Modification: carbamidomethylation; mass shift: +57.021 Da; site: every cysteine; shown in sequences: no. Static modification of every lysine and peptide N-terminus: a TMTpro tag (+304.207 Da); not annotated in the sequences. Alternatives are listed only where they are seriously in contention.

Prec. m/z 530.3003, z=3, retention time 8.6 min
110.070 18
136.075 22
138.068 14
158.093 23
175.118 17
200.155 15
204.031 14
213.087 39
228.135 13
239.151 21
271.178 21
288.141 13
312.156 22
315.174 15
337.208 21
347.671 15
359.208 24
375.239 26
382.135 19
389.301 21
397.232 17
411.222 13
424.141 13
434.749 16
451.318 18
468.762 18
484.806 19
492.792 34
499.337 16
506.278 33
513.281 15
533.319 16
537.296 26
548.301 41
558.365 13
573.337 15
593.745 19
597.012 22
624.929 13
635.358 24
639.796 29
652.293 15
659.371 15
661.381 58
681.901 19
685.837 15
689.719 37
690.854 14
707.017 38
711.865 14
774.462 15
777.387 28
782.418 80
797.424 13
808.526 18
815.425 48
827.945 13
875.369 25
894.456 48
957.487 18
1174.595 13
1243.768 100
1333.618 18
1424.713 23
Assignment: QDIIPDVEISR - 95%
Modifications: only the fixed ones
Chemical formula: C63[13C]7H118N16[15N]2O23
Matched intensity: 16%
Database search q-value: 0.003
Protein's organism: Homo sapiens
Neutral mass: 1587.879 Da
Labelled peaks:
158.093	y1-NH3
175.118	y1
375.239	y3
548.301	b2
661.381	b3
774.462	b4
797.424	y7-H2O
815.425	y7

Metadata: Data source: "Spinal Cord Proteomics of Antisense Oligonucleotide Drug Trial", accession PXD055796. Species sampled: Homo sapiens. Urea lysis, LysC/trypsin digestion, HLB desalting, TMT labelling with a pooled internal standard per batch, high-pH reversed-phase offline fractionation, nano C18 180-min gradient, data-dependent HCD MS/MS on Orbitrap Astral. Experimental condition: run type: fraction series; material: spinal cord tissue; extract: high-pH reversed-phase peptide fraction; fraction: 56. Cleaved with trypsin. Recorded with HCD fragmentation (instrument: Orbitrap Astral).